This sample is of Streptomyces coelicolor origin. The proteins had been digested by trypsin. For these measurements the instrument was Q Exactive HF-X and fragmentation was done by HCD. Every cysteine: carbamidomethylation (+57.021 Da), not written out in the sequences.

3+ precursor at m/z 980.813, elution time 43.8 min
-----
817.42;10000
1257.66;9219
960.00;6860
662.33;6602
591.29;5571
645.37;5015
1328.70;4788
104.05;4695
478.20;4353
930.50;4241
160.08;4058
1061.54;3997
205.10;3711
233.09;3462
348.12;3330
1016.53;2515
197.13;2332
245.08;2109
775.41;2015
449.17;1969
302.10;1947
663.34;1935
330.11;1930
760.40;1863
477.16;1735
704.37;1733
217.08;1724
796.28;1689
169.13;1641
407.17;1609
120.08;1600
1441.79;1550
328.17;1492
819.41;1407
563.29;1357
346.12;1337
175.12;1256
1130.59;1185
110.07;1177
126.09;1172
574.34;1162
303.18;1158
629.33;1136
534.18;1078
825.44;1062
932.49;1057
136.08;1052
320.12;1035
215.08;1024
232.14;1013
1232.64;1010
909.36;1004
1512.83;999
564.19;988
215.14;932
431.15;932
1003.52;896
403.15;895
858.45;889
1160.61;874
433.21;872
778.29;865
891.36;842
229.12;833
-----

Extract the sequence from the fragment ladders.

For precursor m/z 980.813 and charge 3+: neutral mass 2939.417 Da.

Beginning at water plus a proton (19.018), read the y ions from the C-terminus:
y1 175.12: +156.10 = R
y2 232.14: +57.02 = G
y3 303.18: +71.04 = A
y? 574.34: +271.16 = an unresolved gap
y? 645.37: +71.03 = A
y? 760.40: +115.03 = D
y? 817.42: +57.02 = G
y? 930.50: +113.08 = L/I
y? 1061.54: +131.04 = M
y? 1160.61: +99.07 = V
y? 1257.66: +97.05 = P
y? 1328.70: +71.04 = A
y? 1441.79: +113.09 = L/I
y? 1512.83: +71.04 = A
Intact peptide (MH+) less the final y ion: 1427.59 = an unresolved gap

b ions: N-terminus first, starting mass one proton (1.007):
b2 233.09: +232.08 = a gap that fits M + T (order open)
b3 348.12: +115.03 = D
b4 477.16: +129.04 = E
b5 534.18: +57.02 = G
b7 796.28: +262.10 = a gap that fits D + F, or M + M (order open)
b8 909.36: +113.08 = L/I

b 909.36 plus y 1512.83 differs from the neutral mass plus two protons by 519.24 = an unresolved gap

That gives [232.08 Da]DEG[262.10 Da]L[519.24 Da]ALAPVMLGDA[271.16 Da]AGR; these steps do not settle the rest. Leu and Ile weigh the same, so both are written L.

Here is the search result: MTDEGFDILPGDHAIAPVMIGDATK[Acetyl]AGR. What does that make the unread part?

- MT: calculated 232.088, observed 232.08
- FD: calculated 262.095, observed 262.10
- LPGDH: calculated 519.244, observed 519.24
- TK[Acetyl]: calculated 271.153, observed 271.16
Whole peptide: calculated 2939.416 Da, measured 2939.417.

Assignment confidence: 99%
Assigned peaks:
104.05 → immonium M
110.07 → immonium H
120.08 → immonium F
126.09 → immonium K(ac)-NH3
169.13 → int. PV-CO
175.12 → y1
197.13 → int. PV
205.10 → a2
215.08 → b2-H2O
217.08 → int. TD
229.12 → int. DI
232.14 → y2
233.09 → b2
245.08 → int. DE
302.10 → int. DEG
303.18 → y3
320.12 → a3
328.17 → int. PVM
330.11 → b3-H2O
346.12 → int. TDE
348.12 → b3
403.15 → int. TDEG
407.17 → int. PGDH
433.21 → int. GFDI
449.17 → a4
477.16 → b4
478.20 → int. PGDHA
534.18 → b5
574.34 → y5
591.29 → int. PGDHAI
629.33 → y12 2+
645.37 → y6
760.40 → y7
796.28 → b7
817.42 → y8
825.44 → y16 2+
891.36 → b8-H2O
909.36 → b8
930.50 → y9
960.00 → y19 2+
1016.53 → y20 2+
1061.54 → y10
1130.59 → y22 2+
1160.61 → y11
1232.64 → y24 2+
1257.66 → y12
1328.70 → y13
1441.79 → y14
1512.83 → y15